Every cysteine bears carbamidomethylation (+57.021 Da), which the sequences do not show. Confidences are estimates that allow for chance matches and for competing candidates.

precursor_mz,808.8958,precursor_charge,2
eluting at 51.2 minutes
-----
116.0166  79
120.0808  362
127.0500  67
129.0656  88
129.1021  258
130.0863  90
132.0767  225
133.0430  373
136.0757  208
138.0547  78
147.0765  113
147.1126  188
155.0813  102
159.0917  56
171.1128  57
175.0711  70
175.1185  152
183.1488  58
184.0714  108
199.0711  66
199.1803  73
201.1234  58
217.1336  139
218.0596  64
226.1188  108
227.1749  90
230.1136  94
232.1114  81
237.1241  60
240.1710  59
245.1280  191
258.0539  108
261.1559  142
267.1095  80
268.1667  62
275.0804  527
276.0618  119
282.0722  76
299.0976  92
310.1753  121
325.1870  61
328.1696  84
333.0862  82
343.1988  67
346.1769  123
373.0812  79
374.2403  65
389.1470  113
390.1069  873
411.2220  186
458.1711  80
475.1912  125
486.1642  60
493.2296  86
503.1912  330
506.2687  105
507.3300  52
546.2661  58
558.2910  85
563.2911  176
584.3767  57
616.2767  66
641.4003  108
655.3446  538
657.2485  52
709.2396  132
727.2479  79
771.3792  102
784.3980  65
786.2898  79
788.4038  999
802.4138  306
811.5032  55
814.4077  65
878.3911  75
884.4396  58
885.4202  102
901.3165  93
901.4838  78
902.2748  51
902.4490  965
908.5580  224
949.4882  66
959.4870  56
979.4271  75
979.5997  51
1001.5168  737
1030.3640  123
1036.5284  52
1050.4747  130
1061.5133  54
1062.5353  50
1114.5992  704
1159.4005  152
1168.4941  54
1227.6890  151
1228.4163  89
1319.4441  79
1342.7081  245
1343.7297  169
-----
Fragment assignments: 120.0808 (imm(F)), 133.0430 (imm(C(cam))), 155.0813 (int(GP)), 175.1185 (y(1)), 199.1803 (int(IL-CO)), 217.1336 (int(PF-CO)), 226.1188 (int(PQ)), 227.1749 (int(IL)), 245.1280 (int(PF)), 258.0539 (b(2)-NH3), 275.0804 (b(2)), 373.0812 (b(3)-NH3), 389.1470 (int(CDI)), 390.1069 (b(3)), 486.1642 (b(4)-NH3), 503.1912 (b(4)), 506.2687 (y(4)), 546.2661 (y(5)-NH3), 563.2911 (y(5)), 616.2767 (b(5)), 771.3792 (y(7)-NH3), 788.4038 (y(7)), 884.4396 (y(8)-H2O), 885.4202 (y(8)-NH3), 902.4490 (y(8)), 1001.5168 (y(9)), 1114.5992 (y(10)), 1227.6890 (y(11)), 1342.7081 (y(12))
Best hit: NCDILVNPQGPFSR
Estimated confidence: confident
Formula: C69H109N21O22S | Precursor error: -0.4 ppm | Intensity explained: 53% | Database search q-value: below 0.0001 | Order not fixed by the main ion series: N1-C2, P8-Q9, P11-S13

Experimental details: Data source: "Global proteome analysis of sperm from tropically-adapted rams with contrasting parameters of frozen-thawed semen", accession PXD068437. In terms of species, the sample is from Ovis aries. Sample conditions: strain: hair sheep. Digestion of the proteins employed trypsin. Instrument used: Q Exactive Plus.